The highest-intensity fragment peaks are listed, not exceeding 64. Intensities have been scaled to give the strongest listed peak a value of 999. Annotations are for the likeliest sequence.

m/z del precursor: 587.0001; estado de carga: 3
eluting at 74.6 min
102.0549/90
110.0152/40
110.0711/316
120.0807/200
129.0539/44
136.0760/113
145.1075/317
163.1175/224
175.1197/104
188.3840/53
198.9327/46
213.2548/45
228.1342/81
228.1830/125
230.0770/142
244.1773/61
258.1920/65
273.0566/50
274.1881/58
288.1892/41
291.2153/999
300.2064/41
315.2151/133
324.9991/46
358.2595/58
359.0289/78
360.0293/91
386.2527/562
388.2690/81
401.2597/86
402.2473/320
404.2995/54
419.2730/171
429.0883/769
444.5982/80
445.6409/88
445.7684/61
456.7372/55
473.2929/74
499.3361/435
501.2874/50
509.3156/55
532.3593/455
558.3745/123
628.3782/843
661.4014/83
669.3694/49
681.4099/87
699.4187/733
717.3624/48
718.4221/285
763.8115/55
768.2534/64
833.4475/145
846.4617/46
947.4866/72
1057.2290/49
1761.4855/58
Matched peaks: imm(E) = 102.05, intact tag = 145.11, LN internal = 228.13, ND internal = 230.08, b_1 = 244.18, y_1-17 = 274.19, y_1 = 291.22, b_2 = 315.22, a_3 = 358.26, b_3 = 386.25, y_2-18 = 401.26, y_2-17 = 402.25, y_2 = 419.27, b_4 = 499.34, y_3 = 532.36, b_5 = 628.38, y_4 = 661.40, b_6-18 = 681.41, b_6 = 699.42, y_5 = 718.42, y_6 = 833.45, y_7 = 947.49
Candidates:
1. (+144.10)-VAAIEALNDGELQK(+144.10) (very high, 99%)
Modified residues: an iTRAQ 4-plex tag on the N-terminus and an iTRAQ 4-plex tag on K14
Elemental formula: C71[13C]6H131N19[15N]2O25
Calculated mass: 1757.9767 Da
Mass error: +1.0 ppm
Explained intensity: 63%
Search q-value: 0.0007
Measured neutral mass: 1757.978 Da
Order not shown by the fragments: none

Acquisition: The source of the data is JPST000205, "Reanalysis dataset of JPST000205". The origin of the sample is Homo sapiens. Sample conditions: strain: HCT116; material: cells; health: colorectal cancer; itraq mix: metastatic clone (116, 117) vs non-metastatic parent clone (114, 115). The proteins underwent trypsin digestion. Note that the instrument was LTQ Orbitrap Velos.